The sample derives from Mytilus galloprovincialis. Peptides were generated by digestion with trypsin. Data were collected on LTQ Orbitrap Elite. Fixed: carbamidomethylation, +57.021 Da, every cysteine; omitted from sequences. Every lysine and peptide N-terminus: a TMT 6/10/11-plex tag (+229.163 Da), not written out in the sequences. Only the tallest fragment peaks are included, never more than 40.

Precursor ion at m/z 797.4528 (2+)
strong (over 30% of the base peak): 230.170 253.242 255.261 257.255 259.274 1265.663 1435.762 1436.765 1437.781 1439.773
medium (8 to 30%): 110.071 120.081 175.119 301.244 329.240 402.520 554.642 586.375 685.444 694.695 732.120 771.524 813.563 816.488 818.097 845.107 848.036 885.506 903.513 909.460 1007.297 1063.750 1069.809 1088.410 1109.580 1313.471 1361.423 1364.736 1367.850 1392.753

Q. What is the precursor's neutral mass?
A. It is 1592.891 Da, since (m/z − 1.00728) × 2 gives that value.

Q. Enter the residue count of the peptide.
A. Residue count: 12.

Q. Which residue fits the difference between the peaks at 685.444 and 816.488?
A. Taking the difference yields 131.044, in agreement with methionine (M), residue mass 131.040.

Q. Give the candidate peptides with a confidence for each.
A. VGVTVMSFIQQR [firm]

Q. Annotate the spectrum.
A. y1+ at 175.119 | y7+ at 909.460 | y9+ at 1109.580 | y11+ at 1265.663 | b1+ at 329.240 | b4+ at 586.375 | b5+ at 685.444 | b6+ at 816.488 | b7+ at 903.513 | b7-H2O+ at 885.506 | a1+ at 301.244 | immonium F at 120.081 | cleaved tag at 230.170

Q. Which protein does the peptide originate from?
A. carbonyl reductase (NADPH) (MGAL_10B076984, A0A8B6HLT3), residues 394 to 405 (not unique: other genes encoding it, 3).

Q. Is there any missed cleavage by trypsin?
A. No missed cleavages.

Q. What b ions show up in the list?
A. b1, b4, b5, b6 and b7.